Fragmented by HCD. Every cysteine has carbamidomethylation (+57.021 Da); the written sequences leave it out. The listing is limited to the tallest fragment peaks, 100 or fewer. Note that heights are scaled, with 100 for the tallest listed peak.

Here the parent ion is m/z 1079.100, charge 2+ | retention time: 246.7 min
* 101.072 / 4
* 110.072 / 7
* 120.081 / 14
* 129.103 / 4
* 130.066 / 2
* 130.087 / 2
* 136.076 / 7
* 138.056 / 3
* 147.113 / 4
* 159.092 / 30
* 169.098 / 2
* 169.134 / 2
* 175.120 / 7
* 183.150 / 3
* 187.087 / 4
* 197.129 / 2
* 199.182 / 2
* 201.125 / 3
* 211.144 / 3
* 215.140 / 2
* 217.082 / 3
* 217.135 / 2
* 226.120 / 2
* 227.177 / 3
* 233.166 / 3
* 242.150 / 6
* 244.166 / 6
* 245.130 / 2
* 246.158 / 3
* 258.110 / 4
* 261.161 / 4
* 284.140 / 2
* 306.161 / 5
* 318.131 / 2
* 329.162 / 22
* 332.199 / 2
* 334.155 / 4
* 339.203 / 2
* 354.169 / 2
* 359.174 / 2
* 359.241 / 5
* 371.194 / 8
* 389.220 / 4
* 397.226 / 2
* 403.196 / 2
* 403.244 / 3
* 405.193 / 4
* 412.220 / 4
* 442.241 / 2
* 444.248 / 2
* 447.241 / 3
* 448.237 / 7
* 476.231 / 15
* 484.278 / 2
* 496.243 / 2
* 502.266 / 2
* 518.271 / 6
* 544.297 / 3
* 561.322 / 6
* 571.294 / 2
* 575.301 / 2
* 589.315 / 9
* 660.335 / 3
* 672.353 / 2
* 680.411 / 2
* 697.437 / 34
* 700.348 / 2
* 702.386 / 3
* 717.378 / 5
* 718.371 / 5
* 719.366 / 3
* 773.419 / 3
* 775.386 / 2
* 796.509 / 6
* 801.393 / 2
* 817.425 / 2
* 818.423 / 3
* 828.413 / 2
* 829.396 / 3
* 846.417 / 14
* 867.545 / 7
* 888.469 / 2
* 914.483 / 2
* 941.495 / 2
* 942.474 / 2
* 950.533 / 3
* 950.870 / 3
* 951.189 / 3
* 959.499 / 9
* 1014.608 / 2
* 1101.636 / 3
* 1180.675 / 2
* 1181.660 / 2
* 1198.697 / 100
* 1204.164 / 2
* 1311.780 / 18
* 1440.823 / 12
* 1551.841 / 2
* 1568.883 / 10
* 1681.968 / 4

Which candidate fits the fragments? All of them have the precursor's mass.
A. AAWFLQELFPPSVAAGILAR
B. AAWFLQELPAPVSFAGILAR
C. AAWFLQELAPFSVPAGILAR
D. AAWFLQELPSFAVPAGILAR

D (AAWFLQELPSFAVPAGILAR). How many b and y ions match? 14 for A, 15 for B, 16 for C and 19 for D.

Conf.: 99%
Assignments: imm(Q) at 101.072, imm(F) at 120.081, imm(W) at 159.092, internal PA at 169.098, internal VP-CO at 169.134, y1 at 175.120, internal LP-CO at 183.150, internal VP at 197.129, internal IL-CO at 199.182, internal LP at 211.144, internal PAG at 226.120, internal IL at 227.177, internal FL-CO at 233.166, internal LQ at 242.150, y2 at 246.158, internal QE at 258.110, internal FL at 261.161, internal WF-CO at 306.161, b3 at 329.162, internal WF at 334.155, internal AVPA at 339.203, y3 at 359.241, internal LQE at 371.194, internal FLQ at 389.220, internal PSFA at 403.196, internal AWF at 405.193, internal WFL at 447.241, a4 at 448.237, b4 at 476.231, internal LQEL at 484.278, internal PSFAV at 502.266, a5 at 561.322, internal WFLQ at 575.301, b5 at 589.315, y7-NH3 at 680.411, y7 at 697.437, b6-NH3 at 700.348, b6 at 717.378, y8 at 796.509, a7 at 818.423, b7-H2O at 828.413, b7-NH3 at 829.396, b7 at 846.417, y9 at 867.545, b8-H2O at 941.495, b8-NH3 at 942.474, b8 at 959.499, y10 at 1014.608, y11 at 1101.636, y12-NH3 at 1181.660, y12 at 1198.697, y13 at 1311.780, y14 at 1440.823, y15 at 1568.883, y16 at 1681.968